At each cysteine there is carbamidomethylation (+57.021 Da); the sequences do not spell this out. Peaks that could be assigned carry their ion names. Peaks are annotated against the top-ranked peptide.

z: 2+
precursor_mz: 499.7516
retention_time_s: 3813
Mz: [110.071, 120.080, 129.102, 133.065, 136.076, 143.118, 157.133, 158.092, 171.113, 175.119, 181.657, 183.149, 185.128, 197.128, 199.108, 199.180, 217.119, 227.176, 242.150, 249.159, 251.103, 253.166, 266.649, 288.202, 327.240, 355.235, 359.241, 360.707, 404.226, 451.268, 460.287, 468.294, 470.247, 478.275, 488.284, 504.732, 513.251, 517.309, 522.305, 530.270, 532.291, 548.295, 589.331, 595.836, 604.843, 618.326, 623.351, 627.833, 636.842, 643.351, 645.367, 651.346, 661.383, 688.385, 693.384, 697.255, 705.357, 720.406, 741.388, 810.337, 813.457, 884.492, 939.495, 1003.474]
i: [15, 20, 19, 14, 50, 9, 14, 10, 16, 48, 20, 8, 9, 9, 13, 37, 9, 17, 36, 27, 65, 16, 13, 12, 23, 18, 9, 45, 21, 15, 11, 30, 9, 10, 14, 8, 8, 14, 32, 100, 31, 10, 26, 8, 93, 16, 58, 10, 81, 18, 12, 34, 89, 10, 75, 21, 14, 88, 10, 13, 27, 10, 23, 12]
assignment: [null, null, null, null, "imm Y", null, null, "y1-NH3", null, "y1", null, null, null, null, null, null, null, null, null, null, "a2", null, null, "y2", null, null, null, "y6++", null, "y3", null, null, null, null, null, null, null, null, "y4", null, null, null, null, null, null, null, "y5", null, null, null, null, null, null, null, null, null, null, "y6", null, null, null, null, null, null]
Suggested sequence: DYPTAYLR
Reliability: near certain
Other possibilities: none found
Modifications: none
Calculated mass: 997.4869 Da
Error: +1.8 ppm
Backbone bonds with an ion: 6 of 7
Source protein: Possible hydrolase (Rv3591c, I6YGL1)
Residues: 221-228
Protein's organism: Mycobacterium tuberculosis
Precursor neutral mass: 997.489 Da

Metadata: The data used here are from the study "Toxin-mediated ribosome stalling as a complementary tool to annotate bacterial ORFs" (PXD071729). The sample is from Mycobacterium tuberculosis H37Rv. The protein sample was treated with trypsin for digestion. Which instrument? Orbitrap Eclipse.